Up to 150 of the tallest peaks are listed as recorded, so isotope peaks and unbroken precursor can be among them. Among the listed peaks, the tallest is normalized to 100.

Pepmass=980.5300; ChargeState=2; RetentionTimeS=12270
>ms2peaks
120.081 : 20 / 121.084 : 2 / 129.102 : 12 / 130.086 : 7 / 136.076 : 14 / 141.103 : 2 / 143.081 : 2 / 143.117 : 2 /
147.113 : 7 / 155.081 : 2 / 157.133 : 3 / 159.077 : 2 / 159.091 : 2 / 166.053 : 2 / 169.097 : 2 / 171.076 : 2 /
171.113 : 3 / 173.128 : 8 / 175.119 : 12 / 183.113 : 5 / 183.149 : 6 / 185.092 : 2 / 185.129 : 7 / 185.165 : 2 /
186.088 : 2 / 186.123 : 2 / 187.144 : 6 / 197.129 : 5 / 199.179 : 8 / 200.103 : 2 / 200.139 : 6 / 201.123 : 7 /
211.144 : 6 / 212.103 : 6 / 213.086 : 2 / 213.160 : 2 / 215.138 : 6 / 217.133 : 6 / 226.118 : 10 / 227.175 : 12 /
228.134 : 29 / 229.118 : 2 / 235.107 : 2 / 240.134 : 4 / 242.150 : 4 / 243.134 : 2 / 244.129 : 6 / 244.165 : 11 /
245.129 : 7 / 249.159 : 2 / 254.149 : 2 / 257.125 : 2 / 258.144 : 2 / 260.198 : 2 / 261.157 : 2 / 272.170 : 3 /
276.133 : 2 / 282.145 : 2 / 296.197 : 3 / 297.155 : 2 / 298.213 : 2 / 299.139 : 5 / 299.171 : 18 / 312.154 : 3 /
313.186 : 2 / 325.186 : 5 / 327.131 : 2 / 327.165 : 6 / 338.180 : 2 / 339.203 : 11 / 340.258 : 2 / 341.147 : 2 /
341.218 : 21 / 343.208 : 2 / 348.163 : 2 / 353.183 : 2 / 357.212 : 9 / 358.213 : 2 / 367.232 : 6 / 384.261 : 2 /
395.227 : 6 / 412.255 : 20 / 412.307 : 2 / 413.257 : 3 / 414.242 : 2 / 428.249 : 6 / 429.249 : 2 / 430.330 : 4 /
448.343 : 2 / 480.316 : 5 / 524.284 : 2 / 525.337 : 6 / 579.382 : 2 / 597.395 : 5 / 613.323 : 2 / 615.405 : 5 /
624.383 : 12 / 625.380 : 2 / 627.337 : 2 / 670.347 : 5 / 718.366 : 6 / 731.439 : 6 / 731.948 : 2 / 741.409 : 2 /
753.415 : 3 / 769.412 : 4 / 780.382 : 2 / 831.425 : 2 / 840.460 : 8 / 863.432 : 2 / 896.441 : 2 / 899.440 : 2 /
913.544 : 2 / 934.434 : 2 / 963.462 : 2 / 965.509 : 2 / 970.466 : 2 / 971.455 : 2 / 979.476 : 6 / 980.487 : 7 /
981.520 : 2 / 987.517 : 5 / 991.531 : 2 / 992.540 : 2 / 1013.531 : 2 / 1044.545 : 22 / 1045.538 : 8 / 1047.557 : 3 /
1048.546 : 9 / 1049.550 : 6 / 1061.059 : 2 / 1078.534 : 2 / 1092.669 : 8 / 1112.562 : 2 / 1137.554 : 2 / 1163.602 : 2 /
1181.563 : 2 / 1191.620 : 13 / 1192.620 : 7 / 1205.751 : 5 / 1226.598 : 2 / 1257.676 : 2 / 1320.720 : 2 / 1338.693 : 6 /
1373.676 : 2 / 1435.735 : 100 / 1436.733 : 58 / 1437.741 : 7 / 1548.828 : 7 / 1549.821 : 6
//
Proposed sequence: LNLALPFFGFSEPLAAPR
Reliability: 0.99
Matched intensity: 53% | Backbone bonds with an ion: 15 of 17 | Protein: Ubiquitin-like modifier-activating enzyme 1 (UBA1, P22314) | Taxon: Homo sapiens
Assignments: y1 = 175.119, y2 = 272.170, y3 = 343.208, y4 = 414.242, y6 = 624.383, y7 = 753.415, y8 = 840.460, y9 = 987.517, y10 = 1044.545, y11 = 1191.620, y12 = 1338.693, y13 = 1435.735, y13^2 = 718.366, y14 = 1548.828, b2 = 228.134, b3 = 341.218, b4 = 412.255, b5 = 525.337, b4-NH3 = 395.227, a2 = 200.139, a4 = 384.261, AP-CO internal = 141.103, AA internal = 143.081, LA-CO internal = 157.133, AP internal = 169.097, LP-CO internal = 183.149, LA internal = 185.129, LP internal = 211.144, PF-CO internal = 217.133, FS internal = 235.107, AAP internal = 240.134, PF internal = 245.129, LAL internal = 298.213, NLA internal = 299.171, LPF internal = 358.213, ALPF internal = 429.249, immonium F = 120.081, immonium F isotope = 121.084, b4 isotope = 413.257, y11 isotope = 1192.620, y13 isotope = 1436.733, y13 2nd isotope = 1437.741, y14 isotope = 1549.821

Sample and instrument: Derived from Homo sapiens. Conditions of this sample: run type: fraction series; strain: HEK293; material: cells; dose: 250 µg peptide; fraction: 04. Fragmentation technique: HCD.